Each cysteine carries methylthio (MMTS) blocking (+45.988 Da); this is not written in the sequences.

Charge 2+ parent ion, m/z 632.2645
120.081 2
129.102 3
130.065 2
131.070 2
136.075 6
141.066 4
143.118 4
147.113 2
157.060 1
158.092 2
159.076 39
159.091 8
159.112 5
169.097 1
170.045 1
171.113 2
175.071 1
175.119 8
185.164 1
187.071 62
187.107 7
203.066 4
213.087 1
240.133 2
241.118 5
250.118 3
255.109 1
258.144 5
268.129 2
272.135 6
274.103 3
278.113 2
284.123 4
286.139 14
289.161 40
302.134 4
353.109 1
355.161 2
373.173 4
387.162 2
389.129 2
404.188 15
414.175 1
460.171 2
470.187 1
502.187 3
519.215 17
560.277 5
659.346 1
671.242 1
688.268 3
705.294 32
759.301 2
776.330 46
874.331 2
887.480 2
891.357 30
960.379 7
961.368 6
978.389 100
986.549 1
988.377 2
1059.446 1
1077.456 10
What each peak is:
- 175.12: y1
- 289.16: y2
- 404.19: y3
- 519.22: y4
- 705.29: y5
- 776.33: y6
- 891.36: y7
- 978.39: y8
- 1077.46: y9
- 187.07: b2
- 286.14: b3
- 373.17: b4
- 158.09: y1-NH3
- 272.14: y2-NH3
- 387.16: y3-NH3
- 502.19: y4-NH3
- 688.27: y5-NH3
- 759.30: y6-NH3
- 874.33: y7-NH3
- 960.38: y8-H2O
- 961.37: y8-NH3
- 1059.45: y9-H2O
- 268.13: b3-H2O
- 355.16: b4-H2O
- 470.19: b5-H2O
- 159.08: a2
- 258.14: a3
- 143.12: internal AV-CO
- 159.11: internal VS-CO
- 169.10: internal VS-H2O
- 171.11: internal AV
- 175.07: internal SD-CO
- 187.11: internal VS
- 203.07: internal SD
- 274.10: internal SDA
- 284.12: internal VSD-H2O
- 302.13: internal VSD
- 159.09: immonium W
Likeliest peptide: DAVSDAWDDNR, high
Monoisotopic mass: 1262.5164 Da
Error: -1.5 ppm
Explained intensity: 90%
Bonds covered: 9 of 10
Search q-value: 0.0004
Source protein: Uncharacterized protein (AXG93_399s1250, A0A176WL04)
Residues: 2160-2170
Precursor neutral mass: 1262.514 Da
Peptide ends: one end was not made by the enzyme
Residues whose order the peaks leave open: D1-A2

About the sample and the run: The material is from Marchantia polymorpha. The digest was prepared with trypsin. Instrument: Orbitrap Exploris 480; fragmentation: HCD.